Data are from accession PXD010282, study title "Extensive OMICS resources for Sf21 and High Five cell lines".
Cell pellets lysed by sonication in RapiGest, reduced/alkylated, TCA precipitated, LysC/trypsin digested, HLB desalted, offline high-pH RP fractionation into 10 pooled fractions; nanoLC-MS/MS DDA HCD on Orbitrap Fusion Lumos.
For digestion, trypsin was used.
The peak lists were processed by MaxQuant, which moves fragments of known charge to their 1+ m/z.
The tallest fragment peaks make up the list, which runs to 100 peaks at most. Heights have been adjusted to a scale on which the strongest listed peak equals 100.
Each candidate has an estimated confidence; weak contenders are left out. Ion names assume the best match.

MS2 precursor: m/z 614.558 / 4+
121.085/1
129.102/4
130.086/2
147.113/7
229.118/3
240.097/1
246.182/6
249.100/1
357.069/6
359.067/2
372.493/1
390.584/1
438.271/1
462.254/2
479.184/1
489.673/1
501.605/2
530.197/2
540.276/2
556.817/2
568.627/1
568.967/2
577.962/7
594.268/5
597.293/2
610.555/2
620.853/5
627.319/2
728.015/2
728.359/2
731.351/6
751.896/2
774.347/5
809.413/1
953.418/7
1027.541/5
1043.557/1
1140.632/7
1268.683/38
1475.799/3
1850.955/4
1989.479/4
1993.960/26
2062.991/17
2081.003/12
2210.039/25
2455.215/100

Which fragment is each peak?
[(147.11, "y1 +K"), (246.18, "y2 +V"), (462.25, "y4 +SE"), (953.42, "y8"), (594.27, "y10^2 +PH"), (1027.54, "b9"), (1140.63, "b10 +L"), (1268.68, "b11 +Q"), (751.90, "b13^2 +PH"), (501.61, "b13^3"), (809.41, "b14^2 +D"), (577.96, "b15^3 +N"), (1993.96, "b17 +FD"), (2081.00, "b18 +S"), (2210.04, "b19 +E"), (129.10, "y1-18"), (130.09, "y1-17"), (2062.99, "b18-18"), (2455.22, "prec"), (229.12, "internal-EV")]

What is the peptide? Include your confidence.
- REFARPAAQLQPHDNFDSEVK | very high

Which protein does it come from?
SFRICE_021413 (SFRICE_021413, A0A2H1WKU2, Spodoptera frugiperda), residues 49 to 69; the same sequence is also encoded elsewhere (other genes: 2).

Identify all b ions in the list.
b9, b10, b11, b13, b14, b15, b17, b18 and b19.